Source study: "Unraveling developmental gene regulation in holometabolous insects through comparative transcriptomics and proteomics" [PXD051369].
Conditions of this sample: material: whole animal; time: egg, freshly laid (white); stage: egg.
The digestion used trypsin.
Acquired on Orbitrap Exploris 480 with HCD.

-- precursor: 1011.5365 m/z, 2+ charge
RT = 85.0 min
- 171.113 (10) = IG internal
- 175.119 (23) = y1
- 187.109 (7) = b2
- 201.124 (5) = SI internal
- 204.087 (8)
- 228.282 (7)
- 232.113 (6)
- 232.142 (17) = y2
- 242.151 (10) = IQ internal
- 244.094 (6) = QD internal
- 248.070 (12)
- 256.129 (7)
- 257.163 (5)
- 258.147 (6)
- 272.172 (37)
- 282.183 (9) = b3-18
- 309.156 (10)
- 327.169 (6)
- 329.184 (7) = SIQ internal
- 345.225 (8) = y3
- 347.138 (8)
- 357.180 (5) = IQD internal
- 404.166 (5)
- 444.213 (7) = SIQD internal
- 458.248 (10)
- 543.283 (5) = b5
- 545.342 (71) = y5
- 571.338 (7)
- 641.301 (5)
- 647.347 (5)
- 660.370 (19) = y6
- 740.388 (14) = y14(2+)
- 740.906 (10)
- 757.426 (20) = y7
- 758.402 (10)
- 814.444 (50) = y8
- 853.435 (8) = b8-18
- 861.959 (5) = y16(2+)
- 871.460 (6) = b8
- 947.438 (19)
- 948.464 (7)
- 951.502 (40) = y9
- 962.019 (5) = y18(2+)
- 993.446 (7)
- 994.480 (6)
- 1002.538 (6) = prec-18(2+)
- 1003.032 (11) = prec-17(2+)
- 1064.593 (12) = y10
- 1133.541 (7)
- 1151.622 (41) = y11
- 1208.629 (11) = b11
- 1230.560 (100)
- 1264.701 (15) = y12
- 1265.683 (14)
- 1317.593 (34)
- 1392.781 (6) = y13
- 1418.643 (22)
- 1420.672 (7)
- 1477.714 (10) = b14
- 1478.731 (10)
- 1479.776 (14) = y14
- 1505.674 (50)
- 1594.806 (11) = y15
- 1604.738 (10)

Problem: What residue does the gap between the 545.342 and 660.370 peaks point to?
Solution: The residue matching the gap of 115.028 is asparagine (N) with deamidation, residue mass 115.027.

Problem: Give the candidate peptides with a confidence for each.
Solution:
#1 VSIQDSQISLHGPN(deam)SIIGR | very high, 99%

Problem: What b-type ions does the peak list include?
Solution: b2, b5, b8, b11 and b14.

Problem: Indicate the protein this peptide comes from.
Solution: Superoxide dismutase [Cu-Zn] (P82205), residues 97 to 115 (not unique: other genes encoding it, 1).

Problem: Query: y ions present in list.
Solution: y1, y2, y3, y5, y6, y7, y8, y9, y10, y11, y12, y13, y14, y15, y16 and y18.

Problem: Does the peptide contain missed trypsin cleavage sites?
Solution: None present.